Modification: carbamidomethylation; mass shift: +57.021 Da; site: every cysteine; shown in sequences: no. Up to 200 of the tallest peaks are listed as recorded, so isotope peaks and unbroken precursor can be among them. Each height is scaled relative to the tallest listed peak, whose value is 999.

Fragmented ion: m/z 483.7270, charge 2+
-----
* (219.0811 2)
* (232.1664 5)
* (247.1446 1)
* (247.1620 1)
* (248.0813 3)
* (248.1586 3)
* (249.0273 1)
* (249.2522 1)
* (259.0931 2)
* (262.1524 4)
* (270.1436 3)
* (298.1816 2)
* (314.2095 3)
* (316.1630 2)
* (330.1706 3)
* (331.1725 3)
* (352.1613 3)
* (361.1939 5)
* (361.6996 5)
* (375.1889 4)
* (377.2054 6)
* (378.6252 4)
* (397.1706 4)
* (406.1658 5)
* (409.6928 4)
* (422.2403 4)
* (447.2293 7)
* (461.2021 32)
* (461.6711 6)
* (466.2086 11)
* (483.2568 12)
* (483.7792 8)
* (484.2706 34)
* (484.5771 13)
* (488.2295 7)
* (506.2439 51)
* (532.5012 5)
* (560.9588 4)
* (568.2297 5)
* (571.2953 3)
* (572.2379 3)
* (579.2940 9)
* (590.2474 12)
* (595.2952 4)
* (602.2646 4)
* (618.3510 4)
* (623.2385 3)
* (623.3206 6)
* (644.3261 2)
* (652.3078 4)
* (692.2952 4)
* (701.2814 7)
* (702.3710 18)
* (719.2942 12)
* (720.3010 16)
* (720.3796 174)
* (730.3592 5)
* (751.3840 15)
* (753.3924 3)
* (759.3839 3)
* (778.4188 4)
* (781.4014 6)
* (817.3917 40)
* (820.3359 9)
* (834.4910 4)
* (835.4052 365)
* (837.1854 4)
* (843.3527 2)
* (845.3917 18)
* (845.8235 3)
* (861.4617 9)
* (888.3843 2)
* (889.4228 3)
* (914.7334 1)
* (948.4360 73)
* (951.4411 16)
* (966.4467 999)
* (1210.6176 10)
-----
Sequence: MDK(hib)EETK (90%)
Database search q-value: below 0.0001
From protein: Calumenin (Calu, O35887)
Residues: 249-255
Neutral mass: 965.439 Da
Order not fixed by the main ion series: none
Peak annotations: 248.1586 [y2] | 377.2054 [y3] | 506.2439 [y4] | 720.3796 [y5] | 835.4052 [y6] | 461.2021 [b3] | 590.2474 [b4] | 719.2942 [b5] | 820.3359 [b6] | 488.2295 [y4-18] | 702.3710 [y5-18] | 817.3917 [y6-18] | 409.6928 [y6-17^2] | 572.2379 [b4-18] | 701.2814 [b5-18] | 219.0811 [a2] | 966.4467 [precursor]

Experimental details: Sample source (organism): Mus musculus. Digestion: trypsin. Instrument | timsTOF Pro. Fragment peaks have been charge-reduced to 1+ wherever their charge could be determined.